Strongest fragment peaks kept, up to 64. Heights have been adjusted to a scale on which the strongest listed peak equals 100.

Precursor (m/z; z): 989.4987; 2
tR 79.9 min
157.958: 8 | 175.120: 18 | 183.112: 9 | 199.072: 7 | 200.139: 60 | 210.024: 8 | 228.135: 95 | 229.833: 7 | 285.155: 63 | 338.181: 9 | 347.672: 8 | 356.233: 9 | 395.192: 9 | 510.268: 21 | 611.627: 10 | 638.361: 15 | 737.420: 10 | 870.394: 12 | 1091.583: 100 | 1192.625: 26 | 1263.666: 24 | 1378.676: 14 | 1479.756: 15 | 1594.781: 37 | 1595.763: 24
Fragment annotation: y1 +R 175.120, y2 +Y 338.181, y4 +TA 510.268, y5 +K 638.361, y6 +V 737.420, y9 +PQE 1091.583, y10 +T 1192.625, y11 +A 1263.666, y12 +D 1378.676, y13 +T 1479.756, y14 +D 1594.781, b2 +NL 228.135, b3 +G 285.155, b9-NH3 870.394, a2 200.139
Possible sequences:
1. NLGVDTDATPQEVKTAYR, probability 0.99
Modifications: none | Mass error: +1.3 ppm | Organism: Leishmania tarentolae | Order not fixed by the main ion series: N1-L2, P10-E12, T15-A16

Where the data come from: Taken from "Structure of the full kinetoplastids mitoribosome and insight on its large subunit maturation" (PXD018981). The study covers Leishmania tarentolae and Trypanosoma cruzi cruzi. Digest: trypsin. Instrument and fragmentation method: Q Exactive, HCD.